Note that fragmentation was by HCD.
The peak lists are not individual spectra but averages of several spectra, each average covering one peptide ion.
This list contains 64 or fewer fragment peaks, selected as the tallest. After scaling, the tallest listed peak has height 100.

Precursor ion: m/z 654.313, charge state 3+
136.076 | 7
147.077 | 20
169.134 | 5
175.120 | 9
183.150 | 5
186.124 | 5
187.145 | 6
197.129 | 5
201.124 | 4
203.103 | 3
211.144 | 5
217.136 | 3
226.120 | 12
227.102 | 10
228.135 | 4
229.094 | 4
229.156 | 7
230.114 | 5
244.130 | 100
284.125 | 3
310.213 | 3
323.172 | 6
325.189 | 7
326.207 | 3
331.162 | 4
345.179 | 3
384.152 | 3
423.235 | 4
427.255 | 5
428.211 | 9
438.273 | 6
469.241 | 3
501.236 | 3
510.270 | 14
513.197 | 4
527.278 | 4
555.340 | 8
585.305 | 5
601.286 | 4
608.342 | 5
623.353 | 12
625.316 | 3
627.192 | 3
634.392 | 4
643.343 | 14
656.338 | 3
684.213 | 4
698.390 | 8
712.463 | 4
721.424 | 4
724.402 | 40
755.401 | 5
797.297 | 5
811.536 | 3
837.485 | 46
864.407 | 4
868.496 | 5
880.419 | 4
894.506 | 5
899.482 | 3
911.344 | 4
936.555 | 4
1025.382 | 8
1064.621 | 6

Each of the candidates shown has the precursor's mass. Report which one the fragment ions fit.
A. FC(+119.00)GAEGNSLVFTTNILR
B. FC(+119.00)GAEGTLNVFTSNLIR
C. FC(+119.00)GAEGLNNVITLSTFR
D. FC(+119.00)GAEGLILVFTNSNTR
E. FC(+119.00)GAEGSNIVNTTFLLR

Answer C: FC(+119.00)GAEGLNNVITLSTFR. b and y ion matches: 3 for A, 3 for B, 12 for C, 4 for D and 3 for E.

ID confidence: confident
Fragment assignments:
175.120  y1
423.235  y3
510.270  y4
623.353  y5
724.402  y6
837.485  y7
936.555  y8
627.192  b5
684.213  b6
797.297  b7
911.344  b8
1025.382  b9